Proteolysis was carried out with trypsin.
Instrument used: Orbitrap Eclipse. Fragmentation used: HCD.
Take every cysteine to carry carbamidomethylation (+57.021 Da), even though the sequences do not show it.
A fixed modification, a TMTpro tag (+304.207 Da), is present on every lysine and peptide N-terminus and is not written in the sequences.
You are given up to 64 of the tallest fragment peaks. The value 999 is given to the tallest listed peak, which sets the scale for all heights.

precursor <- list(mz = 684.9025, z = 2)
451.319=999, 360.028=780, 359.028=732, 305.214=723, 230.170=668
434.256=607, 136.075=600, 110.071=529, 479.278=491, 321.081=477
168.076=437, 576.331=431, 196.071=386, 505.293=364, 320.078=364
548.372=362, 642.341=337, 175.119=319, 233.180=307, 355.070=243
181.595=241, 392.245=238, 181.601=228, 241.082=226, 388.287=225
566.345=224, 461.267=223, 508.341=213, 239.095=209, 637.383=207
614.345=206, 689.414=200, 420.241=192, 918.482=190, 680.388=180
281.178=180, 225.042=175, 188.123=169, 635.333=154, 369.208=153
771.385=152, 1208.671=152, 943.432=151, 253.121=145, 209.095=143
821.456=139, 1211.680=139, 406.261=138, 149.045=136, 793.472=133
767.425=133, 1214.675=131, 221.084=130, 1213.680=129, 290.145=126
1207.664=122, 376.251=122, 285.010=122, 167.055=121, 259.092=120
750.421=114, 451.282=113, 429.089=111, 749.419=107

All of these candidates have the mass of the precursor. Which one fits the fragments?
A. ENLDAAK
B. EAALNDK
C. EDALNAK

B (EAALNDK).

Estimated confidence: confident
Assignments: 451.319 y1+; 305.214 whole tag; 434.256 b1+; 576.331 b3+; 505.293 b2+; 566.345 y2+; 689.414 b4+; 918.482 b6+; 680.388 y3+; 406.261 a1+; 793.472 y4+